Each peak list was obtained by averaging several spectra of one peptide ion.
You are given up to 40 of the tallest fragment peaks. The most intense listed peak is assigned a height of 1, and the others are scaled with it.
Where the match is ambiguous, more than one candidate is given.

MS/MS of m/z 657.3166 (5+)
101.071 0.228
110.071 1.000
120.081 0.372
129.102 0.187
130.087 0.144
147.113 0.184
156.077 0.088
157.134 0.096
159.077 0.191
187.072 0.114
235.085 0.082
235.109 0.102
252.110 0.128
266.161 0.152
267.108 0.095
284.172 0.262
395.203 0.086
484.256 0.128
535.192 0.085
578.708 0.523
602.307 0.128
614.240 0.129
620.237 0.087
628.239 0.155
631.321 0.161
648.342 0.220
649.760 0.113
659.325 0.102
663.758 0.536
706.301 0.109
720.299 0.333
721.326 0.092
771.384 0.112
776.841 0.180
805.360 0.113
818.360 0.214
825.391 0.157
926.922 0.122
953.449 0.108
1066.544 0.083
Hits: {"DANDTGSTEVQVALLTAQINHLQGHFAEHK with a potassium ion in place of a proton (+37.956 Da); the site is not settled": "fairly high, 90%"}
Protein: Small ribosomal subunit protein uS15 (rpsO, P0ADZ4) | Protein positions: 18-47 | Organism: Escherichia coli
Explained peaks:
147.11,y1
284.17,y2
484.26,y4
631.32,y5
1066.54,y9
602.31,y10^2
659.33,y11^2
187.07,b2
129.10,y1-18
130.09,y1-17
266.16,y2-18
395.20,y3-18
771.38,y13-17^2
159.08,a2
252.11,internal NH
267.11,internal EH
101.07,imm. Q
110.07,imm. H
120.08,imm. F

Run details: Material from Escherichia coli was analysed. Peptide fragmentation: HCD.